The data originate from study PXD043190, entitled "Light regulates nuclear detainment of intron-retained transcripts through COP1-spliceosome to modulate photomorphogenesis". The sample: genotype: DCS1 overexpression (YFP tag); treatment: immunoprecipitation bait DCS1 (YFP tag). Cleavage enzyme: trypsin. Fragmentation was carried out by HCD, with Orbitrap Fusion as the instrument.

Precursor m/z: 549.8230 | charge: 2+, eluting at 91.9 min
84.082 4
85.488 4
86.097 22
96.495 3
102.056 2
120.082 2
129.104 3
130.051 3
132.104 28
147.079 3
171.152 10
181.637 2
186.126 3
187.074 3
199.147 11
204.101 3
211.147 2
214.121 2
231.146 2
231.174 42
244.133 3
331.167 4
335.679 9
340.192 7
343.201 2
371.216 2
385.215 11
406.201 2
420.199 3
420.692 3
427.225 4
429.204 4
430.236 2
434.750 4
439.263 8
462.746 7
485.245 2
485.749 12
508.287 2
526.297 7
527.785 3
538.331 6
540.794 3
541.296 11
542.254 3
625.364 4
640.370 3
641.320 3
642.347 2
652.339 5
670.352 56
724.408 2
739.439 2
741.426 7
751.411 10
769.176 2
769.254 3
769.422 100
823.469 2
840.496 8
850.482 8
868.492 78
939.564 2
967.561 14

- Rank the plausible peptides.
  KDSPLEVVVL
How sure: near certain

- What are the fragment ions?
  84.082 imm(K-NH3) | 86.097 imm(L/I) | 102.056 imm(E) | 132.104 y1 | 171.152 internal VV-CO | 199.147 internal VV | 211.147 internal PL | 231.174 y2 | 244.133 b2 | 331.167 b3 | 335.679 b6 2+ | 340.192 internal PLE | 385.215 b7 2+ | 427.225 internal SPLE | 434.750 b8 2+ | 439.263 internal PLEV | 538.331 internal PLEVV | 652.339 b6-H2O | 670.352 b6 | 741.426 a7 | 751.411 b7-H2O | 769.422 b7 | 840.496 a8 | 850.482 b8-H2O | 868.492 b8 | 939.564 a9 | 967.561 b9

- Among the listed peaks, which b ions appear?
  b2, b3, b6, b7, b8 and b9.

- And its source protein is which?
  Glyceraldehyde-3-phosphate dehydrogenase GAPB, chloroplastic (GAPB, P25857), residues 104 to 113 (other genes whose proteins hold it: 2).

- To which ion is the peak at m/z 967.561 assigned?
  m/z: 967.561 | Ion: b9 | Description: the first 9 residues (KDSPLEVVV), charge 1+